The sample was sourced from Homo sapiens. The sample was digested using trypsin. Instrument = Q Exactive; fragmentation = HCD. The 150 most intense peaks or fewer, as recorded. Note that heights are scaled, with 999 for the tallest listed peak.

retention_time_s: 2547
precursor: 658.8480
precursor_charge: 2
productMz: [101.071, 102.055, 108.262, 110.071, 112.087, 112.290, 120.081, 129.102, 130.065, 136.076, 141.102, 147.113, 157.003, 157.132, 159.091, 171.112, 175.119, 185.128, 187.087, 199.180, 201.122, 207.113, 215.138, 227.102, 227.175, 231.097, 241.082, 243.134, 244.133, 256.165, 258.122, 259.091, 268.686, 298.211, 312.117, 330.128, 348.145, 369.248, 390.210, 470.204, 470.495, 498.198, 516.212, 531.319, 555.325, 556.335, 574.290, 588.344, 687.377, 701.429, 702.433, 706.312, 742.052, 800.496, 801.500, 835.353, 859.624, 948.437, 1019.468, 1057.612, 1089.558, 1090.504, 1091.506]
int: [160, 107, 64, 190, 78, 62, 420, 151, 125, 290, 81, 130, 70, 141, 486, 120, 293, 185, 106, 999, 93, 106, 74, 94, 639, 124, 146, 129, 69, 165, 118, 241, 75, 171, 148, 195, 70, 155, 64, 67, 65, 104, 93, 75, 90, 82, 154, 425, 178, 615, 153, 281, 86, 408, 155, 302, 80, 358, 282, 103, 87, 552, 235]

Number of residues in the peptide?
Number of residues: 11.

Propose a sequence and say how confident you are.
LLAALEEESWR, probability 0.99

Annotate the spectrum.
  102.055 Imm-E
  112.087 Imm-R-NH3
  159.091 Imm-W
  175.119 y1
  199.180 a2
  227.175 b2
  256.165 int LAA
  298.211 b3
  369.248 b4
  706.312 y5
  835.353 y6
  948.437 y7
  1019.468 y8
  1090.504 y9
  1091.506 y9 iso1

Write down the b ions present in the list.
b2, b3 and b4.

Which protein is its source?
Stalled ribosome sensor GCN1 (GCN1, Q92616), residues 1502 to 1512.

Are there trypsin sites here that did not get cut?
Count: 0.